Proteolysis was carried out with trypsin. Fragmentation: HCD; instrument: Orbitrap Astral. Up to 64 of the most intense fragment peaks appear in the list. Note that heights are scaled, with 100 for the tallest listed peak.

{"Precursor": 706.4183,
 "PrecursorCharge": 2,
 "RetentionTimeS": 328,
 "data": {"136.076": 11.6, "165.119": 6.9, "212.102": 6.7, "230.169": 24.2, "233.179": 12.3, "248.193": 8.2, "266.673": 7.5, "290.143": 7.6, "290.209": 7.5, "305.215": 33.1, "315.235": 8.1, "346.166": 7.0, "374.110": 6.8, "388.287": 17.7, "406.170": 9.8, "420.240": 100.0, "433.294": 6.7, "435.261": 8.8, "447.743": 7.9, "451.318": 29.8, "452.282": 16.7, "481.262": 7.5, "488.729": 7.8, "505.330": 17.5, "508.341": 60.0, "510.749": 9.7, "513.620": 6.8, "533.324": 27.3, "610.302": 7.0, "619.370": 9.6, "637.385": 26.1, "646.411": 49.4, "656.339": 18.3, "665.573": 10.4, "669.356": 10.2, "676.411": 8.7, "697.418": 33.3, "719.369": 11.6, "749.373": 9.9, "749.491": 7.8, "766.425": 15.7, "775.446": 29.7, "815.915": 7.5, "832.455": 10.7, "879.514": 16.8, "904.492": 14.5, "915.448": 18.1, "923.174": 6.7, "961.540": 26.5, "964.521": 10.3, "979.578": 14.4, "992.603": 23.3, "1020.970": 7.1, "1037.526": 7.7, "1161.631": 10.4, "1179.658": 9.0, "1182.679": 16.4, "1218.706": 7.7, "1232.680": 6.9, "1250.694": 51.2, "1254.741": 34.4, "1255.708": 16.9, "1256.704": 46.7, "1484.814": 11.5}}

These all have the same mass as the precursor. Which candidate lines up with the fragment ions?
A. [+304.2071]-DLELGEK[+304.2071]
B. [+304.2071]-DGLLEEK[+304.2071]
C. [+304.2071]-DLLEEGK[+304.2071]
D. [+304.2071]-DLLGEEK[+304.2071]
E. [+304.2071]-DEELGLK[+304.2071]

C fits best. b and y ions matched to peaks: 7 for A, 3 for B, 11 for C, 7 for D and 3 for E.

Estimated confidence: 99%
Labelled peaks: 420.240 = b1; 508.341 = y2; 646.411 = b3; 697.418 = prec-H2O^2; 305.215 = tag ion; 451.318 = y1; 775.446 = b4; 533.324 = b2; 637.385 = y3; 992.603 = y6; 505.330 = a2; 879.514 = y5; 766.425 = y4; 904.492 = b5; 619.370 = y3-H2O